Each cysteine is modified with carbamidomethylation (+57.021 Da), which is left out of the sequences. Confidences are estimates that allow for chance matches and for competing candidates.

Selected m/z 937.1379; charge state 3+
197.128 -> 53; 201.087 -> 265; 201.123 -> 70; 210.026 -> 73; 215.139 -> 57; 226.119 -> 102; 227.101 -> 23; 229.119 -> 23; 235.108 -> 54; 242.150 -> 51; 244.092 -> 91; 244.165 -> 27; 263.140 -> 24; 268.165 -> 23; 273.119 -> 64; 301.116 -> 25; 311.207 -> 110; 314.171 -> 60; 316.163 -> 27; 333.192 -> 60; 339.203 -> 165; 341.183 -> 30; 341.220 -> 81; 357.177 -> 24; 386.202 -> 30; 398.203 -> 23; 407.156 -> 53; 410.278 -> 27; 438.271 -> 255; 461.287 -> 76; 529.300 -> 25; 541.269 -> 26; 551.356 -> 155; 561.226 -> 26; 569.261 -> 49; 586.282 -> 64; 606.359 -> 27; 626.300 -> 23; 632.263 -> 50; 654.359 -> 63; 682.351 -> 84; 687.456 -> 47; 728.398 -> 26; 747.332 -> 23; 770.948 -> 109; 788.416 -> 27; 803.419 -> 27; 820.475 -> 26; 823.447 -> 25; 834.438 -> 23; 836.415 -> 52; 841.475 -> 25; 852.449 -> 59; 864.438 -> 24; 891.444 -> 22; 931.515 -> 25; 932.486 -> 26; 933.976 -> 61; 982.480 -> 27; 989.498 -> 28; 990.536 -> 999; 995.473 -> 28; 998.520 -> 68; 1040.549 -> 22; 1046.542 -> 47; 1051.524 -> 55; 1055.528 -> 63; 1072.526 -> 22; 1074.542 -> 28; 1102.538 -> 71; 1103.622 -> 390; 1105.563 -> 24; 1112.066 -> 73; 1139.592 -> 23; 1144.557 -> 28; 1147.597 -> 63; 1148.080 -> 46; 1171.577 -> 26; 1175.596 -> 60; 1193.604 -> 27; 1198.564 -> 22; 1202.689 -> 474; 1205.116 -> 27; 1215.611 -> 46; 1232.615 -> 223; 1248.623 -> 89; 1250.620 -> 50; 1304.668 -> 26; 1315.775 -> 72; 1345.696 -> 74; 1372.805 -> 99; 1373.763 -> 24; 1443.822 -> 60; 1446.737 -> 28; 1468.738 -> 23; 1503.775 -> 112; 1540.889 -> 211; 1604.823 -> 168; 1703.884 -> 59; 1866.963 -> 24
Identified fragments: 333.19 y2, 461.29 y3, 687.46 y5, 931.52 y7, 1046.54 y8, 1175.60 y9, 1232.62 y10, 1345.70 y11, 1446.74 y12, 1503.78 y13, 1604.82 y14, 1703.88 y15, 852.45 y15++, 1866.96 y16, 933.98 y16++, 1055.53 y18++, 1112.07 y19++, 1147.60 y20++, 1304.67 y23++, 201.09 b2, 314.17 b3, 586.28 b6, 316.16 y2-NH3, 1215.61 y10-NH3, 989.50 y17-NH3++, 569.26 b6-NH3, 682.35 b7-NH3, 273.12 int. SNA, 357.18 int. IDQ, 386.20 int. ISNA, 407.16 int. DQY
Interpretation: AEISNAIDQYVTGTIGEDEDLIKWK with an M+1 precursor (probable)
Molecular formula: C124H194N30O44
Calculated mass: 2807.3865 Da
Matched intensity: 29%
From protein: Bifunctional purine biosynthesis protein ATIC (ATIC, P31939)
Residues: 485-509
Taxon: Homo sapiens
Precursor neutral mass: 2808.392 Da (M+1 peak)

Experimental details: The sample was obtained from Homo sapiens. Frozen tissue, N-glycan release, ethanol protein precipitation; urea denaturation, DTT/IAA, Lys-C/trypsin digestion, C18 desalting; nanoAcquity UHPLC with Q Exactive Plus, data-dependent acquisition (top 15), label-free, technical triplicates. Sample details: material: lung tissue; clinical group: lung adenocarcinoma tumor; method: nanoLC-MS/MS, Q Exactive Plus, data-dependent, label-free. Proteins were subjected to digestion with trypsin. The method of fragmentation was HCD.